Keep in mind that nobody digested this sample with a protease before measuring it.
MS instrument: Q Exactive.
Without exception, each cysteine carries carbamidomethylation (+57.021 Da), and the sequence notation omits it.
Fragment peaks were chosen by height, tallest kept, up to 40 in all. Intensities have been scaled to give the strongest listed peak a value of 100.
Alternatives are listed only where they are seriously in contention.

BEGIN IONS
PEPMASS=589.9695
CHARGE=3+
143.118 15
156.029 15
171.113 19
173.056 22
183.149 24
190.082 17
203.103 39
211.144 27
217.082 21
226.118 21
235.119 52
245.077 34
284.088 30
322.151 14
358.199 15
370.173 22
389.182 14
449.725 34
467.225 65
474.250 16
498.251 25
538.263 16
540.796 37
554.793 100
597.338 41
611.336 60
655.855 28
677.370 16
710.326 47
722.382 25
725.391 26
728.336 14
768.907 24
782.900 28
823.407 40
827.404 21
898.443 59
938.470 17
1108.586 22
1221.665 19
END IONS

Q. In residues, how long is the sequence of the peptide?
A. 16 residues long.

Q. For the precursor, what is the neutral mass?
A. Result 1766.887 Da; calc: (m/z − 1.00728) × 3.

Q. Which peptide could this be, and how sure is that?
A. VADKEFHAPLIIDENG
Certainty: 99%

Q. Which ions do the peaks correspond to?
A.
- 190.082: y(2) +NG
- 171.113: b(2) +VA
- 827.404: b(7)
- 898.443: b(8) +A
- 449.725: b(8) 2+
- 498.251: b(9) 2+ +P
- 1108.586: b(10) +L
- 554.793: b(10) 2+
- 1221.665: b(11) +I
- 611.336: b(11) 2+
- 725.391: b(13) 2+ +ID
- 173.056: y(2)-NH3
- 143.118: a(2)

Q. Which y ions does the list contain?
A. y2.

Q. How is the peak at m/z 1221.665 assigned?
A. The peak at m/z 1221.665 is assigned to b(11), which represents the first 11 residues (VADKEFHAPLI), charge 1+.